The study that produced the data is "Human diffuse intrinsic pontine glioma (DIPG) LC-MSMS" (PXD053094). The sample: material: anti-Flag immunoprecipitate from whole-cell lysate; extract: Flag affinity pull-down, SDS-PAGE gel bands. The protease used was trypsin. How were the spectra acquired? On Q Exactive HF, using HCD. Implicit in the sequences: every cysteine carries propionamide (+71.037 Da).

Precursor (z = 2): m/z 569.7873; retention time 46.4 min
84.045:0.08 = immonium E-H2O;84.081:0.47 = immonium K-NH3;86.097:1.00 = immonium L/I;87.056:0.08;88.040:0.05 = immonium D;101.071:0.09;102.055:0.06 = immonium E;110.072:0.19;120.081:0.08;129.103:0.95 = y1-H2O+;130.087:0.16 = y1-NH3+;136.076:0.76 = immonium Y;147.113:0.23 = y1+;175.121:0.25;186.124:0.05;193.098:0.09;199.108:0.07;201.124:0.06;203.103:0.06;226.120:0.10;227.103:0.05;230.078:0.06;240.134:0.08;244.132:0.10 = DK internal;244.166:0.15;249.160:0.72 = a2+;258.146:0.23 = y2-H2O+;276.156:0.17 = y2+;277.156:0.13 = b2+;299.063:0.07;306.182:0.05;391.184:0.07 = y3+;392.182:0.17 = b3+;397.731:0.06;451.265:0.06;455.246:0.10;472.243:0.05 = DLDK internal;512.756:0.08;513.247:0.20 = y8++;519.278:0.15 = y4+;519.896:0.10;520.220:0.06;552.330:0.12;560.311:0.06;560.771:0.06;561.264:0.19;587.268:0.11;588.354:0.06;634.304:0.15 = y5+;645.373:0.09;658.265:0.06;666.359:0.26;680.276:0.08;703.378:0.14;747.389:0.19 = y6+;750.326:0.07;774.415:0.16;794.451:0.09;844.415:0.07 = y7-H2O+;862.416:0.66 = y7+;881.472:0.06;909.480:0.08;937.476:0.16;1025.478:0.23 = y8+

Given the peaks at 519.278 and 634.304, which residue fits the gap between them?
Gap of 115.026 observed, consistent with residue mass 115.027 for aspartate (D).

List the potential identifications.
1) LYDLDKDEK - confident

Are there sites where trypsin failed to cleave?
Cleavage was missed after K6, for a total of 1.